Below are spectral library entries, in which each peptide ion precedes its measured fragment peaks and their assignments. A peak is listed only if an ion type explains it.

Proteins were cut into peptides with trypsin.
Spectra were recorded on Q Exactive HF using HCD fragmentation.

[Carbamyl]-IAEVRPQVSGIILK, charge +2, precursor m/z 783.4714
(1193.6624;100) b11
(147.1127;90) y1
(1080.5786;89) b10
(129.1025;78) a1
(260.1961;76) y2
(774.9572;62) prec-NH3(2+)
(1306.7451;62) b12
(228.1337;47) b2
(1278.7504;43) a12
(130.0864;36) y1-NH3
(1165.6682;29) a11
(373.2798;29) y3
(1419.8231;23) b13
(1289.7220;19) b12-NH3
(605.3882;16) y11(2+)
(1391.8281;16) y13-H2O
(531.7899;15) b10-H2O(2+)
(157.0974;14) b1
(242.1865;8) y2-H2O
Confidence: fairly confident